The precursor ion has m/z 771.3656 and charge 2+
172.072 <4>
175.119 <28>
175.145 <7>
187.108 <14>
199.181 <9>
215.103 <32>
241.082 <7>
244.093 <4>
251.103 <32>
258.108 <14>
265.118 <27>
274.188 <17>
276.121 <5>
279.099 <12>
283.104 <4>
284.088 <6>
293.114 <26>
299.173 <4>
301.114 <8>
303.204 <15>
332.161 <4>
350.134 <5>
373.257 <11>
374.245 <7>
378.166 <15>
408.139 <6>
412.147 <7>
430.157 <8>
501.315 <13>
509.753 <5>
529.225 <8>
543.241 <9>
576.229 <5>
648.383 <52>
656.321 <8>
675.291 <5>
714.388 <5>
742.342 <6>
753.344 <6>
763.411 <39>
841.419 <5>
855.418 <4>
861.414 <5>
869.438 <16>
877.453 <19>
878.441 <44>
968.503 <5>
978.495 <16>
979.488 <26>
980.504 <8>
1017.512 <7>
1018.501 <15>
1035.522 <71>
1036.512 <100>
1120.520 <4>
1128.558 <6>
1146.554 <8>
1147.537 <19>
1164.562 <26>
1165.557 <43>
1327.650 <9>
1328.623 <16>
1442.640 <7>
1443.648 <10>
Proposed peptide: VDYEGTNDFQVVR (prob. 0.99)
Formula: C67H100N18O24; Theoretical neutral mass: 1540.7158 Da; Mass error: +0.6 ppm; Bond coverage: 11 of 12; Observed mass: 1540.717 Da; Stretches of unproven order: V1-D2
Interpreted peaks: 175.119 -> y1+ +R, 274.188 -> y2+ +V, 373.257 -> y3+ +V, 501.315 -> y4+ +Q, 648.383 -> y5+ +F, 763.411 -> y6+ +D, 877.453 -> y7+ +N, 978.495 -> y8+ +T, 1035.522 -> y9+ +G, 1164.562 -> y10+ +E, 215.103 -> b2+ +VD, 378.166 -> b3+ +Y, 1017.512 -> y9-H2O+, 1018.501 -> y9-NH3+, 509.753 -> y9-NH3++, 1146.554 -> y10-H2O+, 1147.537 -> y10-NH3+, 187.108 -> a2+, 251.103 -> internal DY-CO, 265.118 -> internal YE-CO, 279.099 -> internal DY, 293.114 -> internal YE, 350.134 -> internal YEG, 408.139 -> internal DYE

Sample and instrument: The specimen is from Mustela nigripes. The sample: material: semen (pooled by diet group); method: C18 nanoLC 60 min, Orbitrap Exploris 480, data-dependent acquisition. Protease used: trypsin.